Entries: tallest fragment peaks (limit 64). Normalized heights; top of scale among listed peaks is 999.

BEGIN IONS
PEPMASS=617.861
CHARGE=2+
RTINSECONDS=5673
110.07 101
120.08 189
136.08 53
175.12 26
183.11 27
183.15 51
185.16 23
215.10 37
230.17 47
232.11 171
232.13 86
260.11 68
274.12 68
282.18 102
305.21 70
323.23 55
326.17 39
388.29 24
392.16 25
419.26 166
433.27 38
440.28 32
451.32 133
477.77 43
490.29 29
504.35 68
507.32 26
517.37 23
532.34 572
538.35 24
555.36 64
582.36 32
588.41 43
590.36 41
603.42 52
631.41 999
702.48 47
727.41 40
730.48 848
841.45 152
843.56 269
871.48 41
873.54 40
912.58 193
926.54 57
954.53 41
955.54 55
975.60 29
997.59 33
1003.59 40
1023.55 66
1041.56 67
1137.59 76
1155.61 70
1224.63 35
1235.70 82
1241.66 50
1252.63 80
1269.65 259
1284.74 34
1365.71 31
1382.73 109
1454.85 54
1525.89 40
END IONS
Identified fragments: 232.13: y2 +VN, 392.16: y3 +C[Carbamidomethyl], 419.26: b1 +[TMTpro]-N, 532.34: b2 +I, 631.41: b3 +V, 730.48: b4 +V, 843.56: b5 +L, 1003.59: b6 +C[Carbamidomethyl], 215.10: y2-17, 504.35: a2, 603.42: a3, 702.48: a4, 975.60: a6, 232.11: internal C[Carbamidomethyl]V-28, 260.11: internal C[Carbamidomethyl]V, 274.12: internal LC[Carbamidomethyl], 305.21: whole tag
Best candidate: [TMTpro]-NIVVLC[Carbamidomethyl]VN
Assignment confidence: 0.98
Other candidates: n/a
Calculated mass: 1233.7076 Da
Measured neutral mass: 1233.707 Da
Residues whose order the peaks leave open: V7-N8

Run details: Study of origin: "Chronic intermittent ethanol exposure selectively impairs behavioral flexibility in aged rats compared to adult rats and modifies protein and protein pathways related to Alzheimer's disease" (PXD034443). The sample is from Rattus norvegicus. Conditions of this sample: material: hippocampus; time: young adult (8 weeks old at start); tmt mix: ethanol gavage and water gavage rats; fraction: 9. The enzyme used for digestion was trypsin. Instrument: Q Exactive HF.